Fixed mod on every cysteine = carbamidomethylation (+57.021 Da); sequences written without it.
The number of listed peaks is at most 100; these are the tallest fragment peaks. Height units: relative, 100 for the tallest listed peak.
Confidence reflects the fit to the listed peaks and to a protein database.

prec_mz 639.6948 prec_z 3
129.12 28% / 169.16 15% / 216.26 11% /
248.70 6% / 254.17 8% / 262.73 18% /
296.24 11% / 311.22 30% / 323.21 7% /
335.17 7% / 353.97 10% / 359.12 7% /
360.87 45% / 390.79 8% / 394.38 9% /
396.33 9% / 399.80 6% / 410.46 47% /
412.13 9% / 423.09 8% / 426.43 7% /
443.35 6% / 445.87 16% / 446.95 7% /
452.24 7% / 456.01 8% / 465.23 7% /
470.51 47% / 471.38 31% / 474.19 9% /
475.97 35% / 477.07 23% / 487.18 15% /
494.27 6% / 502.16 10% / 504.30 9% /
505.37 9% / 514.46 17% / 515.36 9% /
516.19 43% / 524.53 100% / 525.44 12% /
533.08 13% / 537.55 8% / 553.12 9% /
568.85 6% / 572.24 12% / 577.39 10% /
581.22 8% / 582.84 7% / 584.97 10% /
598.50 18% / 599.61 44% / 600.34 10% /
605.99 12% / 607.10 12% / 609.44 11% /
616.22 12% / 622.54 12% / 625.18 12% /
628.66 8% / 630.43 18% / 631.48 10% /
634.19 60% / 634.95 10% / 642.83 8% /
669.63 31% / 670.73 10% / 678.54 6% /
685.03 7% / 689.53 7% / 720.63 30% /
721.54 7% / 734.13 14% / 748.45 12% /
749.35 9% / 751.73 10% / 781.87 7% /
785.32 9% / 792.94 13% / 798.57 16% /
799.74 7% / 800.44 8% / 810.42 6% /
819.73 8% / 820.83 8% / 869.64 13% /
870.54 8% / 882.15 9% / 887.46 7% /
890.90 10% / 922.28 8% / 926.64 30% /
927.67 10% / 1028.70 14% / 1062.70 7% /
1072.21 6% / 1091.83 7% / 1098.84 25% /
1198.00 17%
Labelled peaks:
470.51,y4
598.50,y5
669.63,y6
798.57,y7
869.64,y8
926.64,y9
514.46,y10++
1098.84,y11
1198.00,y12
599.61,y12++
810.42,y16++
524.53,b5
311.22,b6++
720.63,b7
360.87,b7++
819.73,b8
410.46,b8++
445.87,b9++
625.18,b13++
616.22,b13-H2O++
525.44,b5 13C
670.73,y6 13C
721.54,b7 13C
799.74,y7 13C
870.54,y8 13C
927.67,y9 13C
Interpretation: RAAPQPVVATGAEAKPTPR - near certain, 99%
Chemical formula: C83H141N27O25; Theoretical neutral mass: 1916.0592 Da; Precursor mass error: +1.8 ppm; Protein match: HlyC/CorC family of transporters with CBS domains (TK0001_2527, A0A2N9AP93); Residues: 146-164; Stretches of unproven order: R1-A3, P4-Q5, P16-R19

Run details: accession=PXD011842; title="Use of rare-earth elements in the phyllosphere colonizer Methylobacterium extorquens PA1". Species sampled: Methylorubrum extorquens PA1. Experimental condition: strain: PA1; material: bacterial cells. The sample was digested using trypsin. Acquired on Orbitrap Fusion with HCD. Fragments were measured at unit resolution, so match them within 0.5 m/z.